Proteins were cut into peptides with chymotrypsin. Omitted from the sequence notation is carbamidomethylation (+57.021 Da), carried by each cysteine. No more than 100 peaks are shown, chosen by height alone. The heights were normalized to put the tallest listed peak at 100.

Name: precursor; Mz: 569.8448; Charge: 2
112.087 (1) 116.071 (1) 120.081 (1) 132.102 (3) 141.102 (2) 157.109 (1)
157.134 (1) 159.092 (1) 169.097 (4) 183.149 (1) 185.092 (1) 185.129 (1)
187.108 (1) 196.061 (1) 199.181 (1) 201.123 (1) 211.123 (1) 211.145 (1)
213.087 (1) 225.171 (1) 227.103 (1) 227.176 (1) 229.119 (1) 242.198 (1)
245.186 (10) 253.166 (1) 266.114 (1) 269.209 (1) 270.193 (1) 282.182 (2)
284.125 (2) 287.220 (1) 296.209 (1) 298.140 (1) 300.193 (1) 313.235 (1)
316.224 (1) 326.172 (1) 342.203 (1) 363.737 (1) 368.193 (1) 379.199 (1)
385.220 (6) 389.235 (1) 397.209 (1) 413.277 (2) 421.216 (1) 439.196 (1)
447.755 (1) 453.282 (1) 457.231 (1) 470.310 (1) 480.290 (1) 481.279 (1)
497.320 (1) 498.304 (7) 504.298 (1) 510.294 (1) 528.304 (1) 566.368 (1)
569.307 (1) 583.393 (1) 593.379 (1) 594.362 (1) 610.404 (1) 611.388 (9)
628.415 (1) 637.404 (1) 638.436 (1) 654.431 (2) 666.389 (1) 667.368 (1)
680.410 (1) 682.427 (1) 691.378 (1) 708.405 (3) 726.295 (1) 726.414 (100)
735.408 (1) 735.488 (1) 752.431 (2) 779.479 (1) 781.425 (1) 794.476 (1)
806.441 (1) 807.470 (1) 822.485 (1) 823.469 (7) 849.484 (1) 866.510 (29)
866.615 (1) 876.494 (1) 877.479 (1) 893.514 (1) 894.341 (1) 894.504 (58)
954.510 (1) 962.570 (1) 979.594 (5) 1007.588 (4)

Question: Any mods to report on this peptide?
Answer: None to report.

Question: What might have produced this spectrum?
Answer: {"RIDILDPALL": "confident"}

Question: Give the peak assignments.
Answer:
112.087: imm(R-17)
132.102: y1
141.102: internal PA-28
157.134: internal AL-28
169.097: internal PA
185.092: internal DP-28
185.129: internal AL
201.123: internal ID-28
213.087: internal DP
227.176: y2-18
229.119: internal ID
242.198: a2
245.186: y2
253.166: b2-17
270.193: b2
282.182: internal PAL
284.125: internal DPA
316.224: y3
326.172: internal LDP
342.203: internal IDI
368.193: b3-17
385.220: b3
397.209: internal LDPA
413.277: y4
447.755: b8^2
457.231: internal DILD
470.310: a4
480.290: b4-18
481.279: b4-17
498.304: b4
504.298: b9^2
510.294: y5-18
528.304: y5
583.393: a5
593.379: b5-18
594.362: b5-17
611.388: b5
708.405: b6-18
726.414: b6
806.441: b7-17
823.469: b7
866.510: a8
876.494: b8-18
877.479: b8-17
894.504: b8
979.594: a9
1007.588: b9